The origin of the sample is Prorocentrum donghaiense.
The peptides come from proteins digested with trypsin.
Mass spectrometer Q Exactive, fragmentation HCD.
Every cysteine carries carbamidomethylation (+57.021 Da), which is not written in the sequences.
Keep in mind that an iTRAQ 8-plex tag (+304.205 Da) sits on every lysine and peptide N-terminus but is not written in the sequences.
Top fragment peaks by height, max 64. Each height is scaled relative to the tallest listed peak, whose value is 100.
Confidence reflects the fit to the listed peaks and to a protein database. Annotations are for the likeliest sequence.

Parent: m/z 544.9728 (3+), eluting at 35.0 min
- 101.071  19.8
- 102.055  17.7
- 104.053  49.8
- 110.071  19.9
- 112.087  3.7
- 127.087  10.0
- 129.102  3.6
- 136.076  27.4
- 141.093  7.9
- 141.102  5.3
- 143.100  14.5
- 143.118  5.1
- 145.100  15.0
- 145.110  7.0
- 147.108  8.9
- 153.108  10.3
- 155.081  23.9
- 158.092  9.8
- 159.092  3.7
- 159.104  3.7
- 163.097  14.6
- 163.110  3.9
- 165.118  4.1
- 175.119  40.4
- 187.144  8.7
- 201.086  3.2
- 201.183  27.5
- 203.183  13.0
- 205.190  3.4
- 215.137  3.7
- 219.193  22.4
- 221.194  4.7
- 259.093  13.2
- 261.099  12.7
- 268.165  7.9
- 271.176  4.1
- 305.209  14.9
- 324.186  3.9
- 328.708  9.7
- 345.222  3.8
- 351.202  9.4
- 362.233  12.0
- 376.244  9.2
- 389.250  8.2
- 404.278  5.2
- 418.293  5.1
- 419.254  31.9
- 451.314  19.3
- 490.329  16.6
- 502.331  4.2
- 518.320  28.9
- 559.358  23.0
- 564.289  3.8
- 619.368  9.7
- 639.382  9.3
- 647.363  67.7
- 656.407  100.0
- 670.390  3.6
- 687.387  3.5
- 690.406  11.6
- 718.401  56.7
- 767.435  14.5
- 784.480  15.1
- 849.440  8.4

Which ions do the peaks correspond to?
y1 (175.119), y3 (389.250), y4 (502.331), y5 (559.358), y6 (656.407), y6^2+ (328.708), b1 (362.233), b2 (419.254), b3 (518.320), b4 (647.363), b5 (718.401), b6 (849.440), y1-17 (158.092), y2-17 (271.176), y6-17 (639.382), y7-17 (767.435), a3 (490.329), a4 (619.368), a5 (690.406), int. PG-28 (127.087), int. PG (155.081), int. IT-28 (187.144), int. EA (201.086), int. IT (215.137), int. PGI (268.165), imm Q (101.071), imm E (102.055), imm M (104.053), imm R-17 (112.087), tag ion (305.209)

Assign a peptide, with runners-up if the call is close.
1. GGVEAMQPGITLR [0.99]

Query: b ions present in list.
b1, b2, b3, b4, b5 and b6.